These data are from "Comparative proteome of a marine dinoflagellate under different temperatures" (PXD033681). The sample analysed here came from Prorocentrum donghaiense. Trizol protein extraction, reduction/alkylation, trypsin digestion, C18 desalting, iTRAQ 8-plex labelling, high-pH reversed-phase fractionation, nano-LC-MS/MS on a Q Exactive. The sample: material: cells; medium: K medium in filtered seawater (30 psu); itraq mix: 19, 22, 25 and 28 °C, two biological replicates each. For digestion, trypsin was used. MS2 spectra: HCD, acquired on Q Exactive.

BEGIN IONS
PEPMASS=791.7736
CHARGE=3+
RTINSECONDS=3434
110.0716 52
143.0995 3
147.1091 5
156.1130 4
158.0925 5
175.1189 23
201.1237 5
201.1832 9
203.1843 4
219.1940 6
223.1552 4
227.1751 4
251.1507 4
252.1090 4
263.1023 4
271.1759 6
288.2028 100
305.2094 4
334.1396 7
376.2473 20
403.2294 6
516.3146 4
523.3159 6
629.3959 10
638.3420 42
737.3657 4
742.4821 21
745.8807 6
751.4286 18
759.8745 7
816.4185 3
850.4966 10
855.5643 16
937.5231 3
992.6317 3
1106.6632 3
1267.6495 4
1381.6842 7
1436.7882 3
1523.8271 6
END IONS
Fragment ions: 110.0716 (Imm-H); 158.0925 (y(1)-NH3); 175.1189 (y(1)); 223.1552 (internal HL-CO); 227.1751 (internal LL); 251.1507 (internal HL); 252.1090 (internal NH); 263.1023 (internal FD); 271.1759 (y(2)-NH3); 288.2028 (y(2)); 376.2473 (b(1)); 403.2294 (y(3)); 516.3146 (y(4)); 523.3159 (b(2)); 629.3959 (y(5)); 638.3420 (b(3)); 742.4821 (y(6)); 751.4286 (b(4)); 759.8745 (b(12)++); 816.4185 (b(13)++); 850.4966 (b(5)); 855.5643 (y(7)); 937.5231 (b(6)); 992.6317 (y(8)); 1106.6632 (y(9)); 1267.6495 (b(10)); 1381.6842 (b(11)); 1436.7882 (y(13)); 1523.8271 (y(14))
Top candidate: [iTRAQ8plex]-AFDIVSGGTDNHLLLIDLR
P(correct): 0.99
Precursor mass error: -0.7 ppm | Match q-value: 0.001 | Source protein: Serine hydroxymethyltransferase (PCOR1329_LOCUS23463, A0ABN9RSZ7) | Protein positions: 360-378 | Neutral mass: 2372.299 Da